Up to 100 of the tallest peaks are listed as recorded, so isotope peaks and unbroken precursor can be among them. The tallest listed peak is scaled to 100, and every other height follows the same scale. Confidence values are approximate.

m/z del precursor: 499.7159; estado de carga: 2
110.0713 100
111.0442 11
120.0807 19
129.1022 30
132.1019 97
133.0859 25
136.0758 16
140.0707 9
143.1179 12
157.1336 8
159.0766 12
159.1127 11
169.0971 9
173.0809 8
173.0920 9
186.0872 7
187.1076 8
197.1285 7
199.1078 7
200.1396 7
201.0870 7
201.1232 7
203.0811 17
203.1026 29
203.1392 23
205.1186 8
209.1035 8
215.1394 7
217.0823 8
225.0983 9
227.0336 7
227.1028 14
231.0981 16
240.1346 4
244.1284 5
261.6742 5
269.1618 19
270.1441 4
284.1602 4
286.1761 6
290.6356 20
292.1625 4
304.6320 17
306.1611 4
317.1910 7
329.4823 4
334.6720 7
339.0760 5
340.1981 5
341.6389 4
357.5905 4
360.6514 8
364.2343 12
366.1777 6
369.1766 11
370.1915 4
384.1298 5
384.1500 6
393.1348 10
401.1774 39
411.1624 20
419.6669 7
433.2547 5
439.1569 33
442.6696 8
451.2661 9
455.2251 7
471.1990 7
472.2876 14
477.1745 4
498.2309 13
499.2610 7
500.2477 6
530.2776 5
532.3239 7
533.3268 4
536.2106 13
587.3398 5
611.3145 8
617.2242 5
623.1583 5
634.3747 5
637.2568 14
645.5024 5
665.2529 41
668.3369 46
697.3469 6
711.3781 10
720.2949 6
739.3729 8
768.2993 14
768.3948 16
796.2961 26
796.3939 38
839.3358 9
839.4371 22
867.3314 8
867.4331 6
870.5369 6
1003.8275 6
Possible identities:
1. GEDHPEMAL [0.99]
Calculated monoisotopic mass: 997.4175 Da | Explained intensity: 32% | Bond coverage: 5 of 8 | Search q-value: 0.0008 | Source protein: Clustered mitochondria protein homolog (CLUH, O75153)
Peak labels:
* 110.0713 = Imm-H
* 132.1019 = y1
* 159.0766 = a2
* 203.1392 = y2
* 411.1624 = a4
* 439.1569 = b4
* 536.2106 = b5
* 637.2568 = a6
* 665.2529 = b6
* 768.2993 = a7
* 796.2961 = b7
* 839.3358 = a8
* 867.3314 = b8

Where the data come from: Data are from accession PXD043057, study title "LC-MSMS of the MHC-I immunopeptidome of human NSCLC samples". The sample material stems from Homo sapiens. Sample conditions: material: lung tumor tissue; clinical group: non-small cell lung carcinoma; extract: MHC class I immunoprecipitation (W6/32), eluted peptides. Digestion enzyme: none used. Recorded on orbitrap.